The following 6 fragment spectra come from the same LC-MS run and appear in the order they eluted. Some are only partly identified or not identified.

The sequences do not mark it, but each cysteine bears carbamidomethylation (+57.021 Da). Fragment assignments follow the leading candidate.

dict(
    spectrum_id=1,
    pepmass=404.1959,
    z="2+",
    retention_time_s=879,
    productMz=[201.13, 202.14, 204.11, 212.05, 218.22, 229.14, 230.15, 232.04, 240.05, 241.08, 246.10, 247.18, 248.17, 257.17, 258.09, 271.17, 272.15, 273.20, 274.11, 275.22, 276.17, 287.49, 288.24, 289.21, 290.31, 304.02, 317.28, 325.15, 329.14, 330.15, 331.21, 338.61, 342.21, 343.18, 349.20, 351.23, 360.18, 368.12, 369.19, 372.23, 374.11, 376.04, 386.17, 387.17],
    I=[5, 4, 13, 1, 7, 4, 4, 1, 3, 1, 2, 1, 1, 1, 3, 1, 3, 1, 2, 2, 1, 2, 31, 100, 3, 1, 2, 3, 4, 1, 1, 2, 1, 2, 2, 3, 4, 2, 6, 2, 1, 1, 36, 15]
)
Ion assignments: nothing assigned
Best hit: no peptide assigned

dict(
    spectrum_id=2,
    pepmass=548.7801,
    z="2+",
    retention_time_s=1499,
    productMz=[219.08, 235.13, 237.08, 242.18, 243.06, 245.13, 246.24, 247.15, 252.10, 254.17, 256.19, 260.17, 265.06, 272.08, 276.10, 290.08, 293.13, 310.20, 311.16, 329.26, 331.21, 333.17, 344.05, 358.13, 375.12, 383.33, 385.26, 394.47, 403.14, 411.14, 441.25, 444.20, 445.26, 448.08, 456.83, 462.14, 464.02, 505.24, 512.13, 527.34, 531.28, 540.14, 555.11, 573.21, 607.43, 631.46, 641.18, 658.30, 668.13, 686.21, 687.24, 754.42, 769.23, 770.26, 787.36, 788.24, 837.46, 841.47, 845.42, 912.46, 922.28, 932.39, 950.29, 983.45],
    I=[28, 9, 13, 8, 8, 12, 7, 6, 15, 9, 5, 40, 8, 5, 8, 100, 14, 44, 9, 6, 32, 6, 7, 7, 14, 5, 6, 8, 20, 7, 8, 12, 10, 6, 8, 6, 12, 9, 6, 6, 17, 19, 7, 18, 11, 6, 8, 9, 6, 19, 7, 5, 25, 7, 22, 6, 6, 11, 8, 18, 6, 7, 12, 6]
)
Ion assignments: 310.20 is y2+, 411.14 is y3+, 329.26 is b3+, 444.20 is b4+, 573.21 is b5+, 686.21 is b6+, 787.36 is b7+, 293.13 is y2-NH3+, 555.11 is b5-H2O+, 769.23 is b7-H2O+, 932.39 is b8-H2O+, 950.29 is b8+ or y8-H2O+, 687.24 is b6+ M+1, 788.24 is b7+ M+1
Best hit: KTVDEITYQ - 85%
Elemental formula: C48H77N11O18; Error: +0.8 ppm; Intensity explained: 25%

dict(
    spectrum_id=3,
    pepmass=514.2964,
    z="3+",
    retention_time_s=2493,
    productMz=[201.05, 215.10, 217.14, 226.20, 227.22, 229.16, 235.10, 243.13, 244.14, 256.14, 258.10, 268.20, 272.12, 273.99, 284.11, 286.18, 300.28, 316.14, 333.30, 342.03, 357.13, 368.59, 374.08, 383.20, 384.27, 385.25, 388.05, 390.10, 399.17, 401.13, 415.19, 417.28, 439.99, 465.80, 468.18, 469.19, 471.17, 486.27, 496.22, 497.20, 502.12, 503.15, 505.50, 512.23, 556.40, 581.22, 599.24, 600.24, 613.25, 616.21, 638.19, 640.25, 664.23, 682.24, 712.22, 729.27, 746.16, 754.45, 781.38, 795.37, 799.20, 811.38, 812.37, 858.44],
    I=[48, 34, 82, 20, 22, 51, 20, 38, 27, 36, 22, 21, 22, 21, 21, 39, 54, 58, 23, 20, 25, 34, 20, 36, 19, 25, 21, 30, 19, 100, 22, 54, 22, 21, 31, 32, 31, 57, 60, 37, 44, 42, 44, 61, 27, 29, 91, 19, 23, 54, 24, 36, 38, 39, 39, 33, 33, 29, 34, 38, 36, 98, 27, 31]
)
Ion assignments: 502.12 is y4+, 599.24 is y5+, 746.16 is y6+, 374.08 is y6++, 468.18 is b4+, 682.24 is b6+, 342.03 is b6++, 795.37 is b7+, 258.10 is y2-H2O+, 388.05 is y3-NH3+, 581.22 is b5+ or y5-H2O+, 600.24 is y5+ M+1
Best hit: IRPTITIFPPEEK - 70%

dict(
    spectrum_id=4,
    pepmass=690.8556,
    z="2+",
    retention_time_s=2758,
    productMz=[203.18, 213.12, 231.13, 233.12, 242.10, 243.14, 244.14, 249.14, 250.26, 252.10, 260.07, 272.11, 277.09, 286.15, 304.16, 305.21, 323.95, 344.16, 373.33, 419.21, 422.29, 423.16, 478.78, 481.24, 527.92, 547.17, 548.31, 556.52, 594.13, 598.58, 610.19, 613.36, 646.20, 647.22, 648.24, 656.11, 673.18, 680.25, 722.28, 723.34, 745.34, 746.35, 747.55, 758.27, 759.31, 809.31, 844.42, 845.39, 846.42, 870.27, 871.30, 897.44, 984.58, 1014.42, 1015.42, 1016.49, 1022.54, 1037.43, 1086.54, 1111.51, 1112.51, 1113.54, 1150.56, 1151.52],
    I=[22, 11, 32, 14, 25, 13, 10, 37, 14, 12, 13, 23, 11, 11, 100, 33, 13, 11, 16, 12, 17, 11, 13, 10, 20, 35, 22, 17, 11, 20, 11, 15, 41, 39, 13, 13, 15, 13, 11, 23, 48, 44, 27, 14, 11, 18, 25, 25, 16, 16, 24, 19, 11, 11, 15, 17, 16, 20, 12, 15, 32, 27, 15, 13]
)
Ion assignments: 680.25 is y5+, 809.31 is y6+, 1037.43 is y8+, 1150.56 is y9+, 231.13 is b2+, 344.16 is b3+, 286.15 is y2-NH3+, 213.12 is b2-H2O+, 203.18 is a2+, 1151.52 is y9+ M+1
Best hit: TELDIETYLQR - 40%

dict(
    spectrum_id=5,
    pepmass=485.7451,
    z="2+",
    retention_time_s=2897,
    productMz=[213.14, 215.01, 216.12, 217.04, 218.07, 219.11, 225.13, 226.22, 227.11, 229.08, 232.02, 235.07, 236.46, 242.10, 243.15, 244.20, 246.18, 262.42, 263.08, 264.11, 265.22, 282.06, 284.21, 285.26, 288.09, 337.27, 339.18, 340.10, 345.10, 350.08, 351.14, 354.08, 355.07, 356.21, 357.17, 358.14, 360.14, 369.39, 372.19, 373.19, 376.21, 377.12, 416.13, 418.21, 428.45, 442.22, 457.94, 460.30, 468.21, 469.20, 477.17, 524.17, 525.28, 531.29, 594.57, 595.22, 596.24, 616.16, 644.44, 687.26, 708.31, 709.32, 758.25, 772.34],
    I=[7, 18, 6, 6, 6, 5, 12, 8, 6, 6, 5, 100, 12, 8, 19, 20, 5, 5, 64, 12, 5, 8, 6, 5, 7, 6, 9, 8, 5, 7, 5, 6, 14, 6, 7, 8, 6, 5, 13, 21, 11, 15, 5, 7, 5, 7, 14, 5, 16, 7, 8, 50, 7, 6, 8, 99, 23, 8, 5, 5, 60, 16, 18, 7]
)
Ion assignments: nothing assigned
Best hit: unassigned

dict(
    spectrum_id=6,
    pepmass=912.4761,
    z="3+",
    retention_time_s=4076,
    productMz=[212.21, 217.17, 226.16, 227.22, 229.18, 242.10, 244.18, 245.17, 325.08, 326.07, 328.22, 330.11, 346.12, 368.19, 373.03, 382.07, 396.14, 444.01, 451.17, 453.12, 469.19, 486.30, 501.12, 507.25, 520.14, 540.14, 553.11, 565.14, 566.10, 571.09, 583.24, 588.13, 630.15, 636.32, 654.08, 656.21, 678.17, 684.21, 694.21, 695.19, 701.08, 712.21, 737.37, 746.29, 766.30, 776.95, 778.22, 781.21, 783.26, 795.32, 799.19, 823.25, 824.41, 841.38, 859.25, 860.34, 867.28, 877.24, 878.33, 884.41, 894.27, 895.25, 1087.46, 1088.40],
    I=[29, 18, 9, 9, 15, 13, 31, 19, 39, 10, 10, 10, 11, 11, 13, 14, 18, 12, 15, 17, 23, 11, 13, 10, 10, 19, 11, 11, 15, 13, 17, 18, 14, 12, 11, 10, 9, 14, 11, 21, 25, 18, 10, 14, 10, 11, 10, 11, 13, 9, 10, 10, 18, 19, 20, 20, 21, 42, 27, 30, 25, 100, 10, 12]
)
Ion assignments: nothing assigned
Best hit: unassigned

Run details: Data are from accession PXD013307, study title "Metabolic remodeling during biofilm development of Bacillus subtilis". Sample organism: Bacillus subtilis subsp. subtilis NCIB 3610 = ATCC 6051 = DSM 10. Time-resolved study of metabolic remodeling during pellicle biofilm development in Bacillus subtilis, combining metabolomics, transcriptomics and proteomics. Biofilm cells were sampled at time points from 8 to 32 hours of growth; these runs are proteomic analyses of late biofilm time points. The peptides result from digestion with trypsin. The fragmentation method was HCD. Fragments were measured at unit resolution, so match them within 0.5 m/z.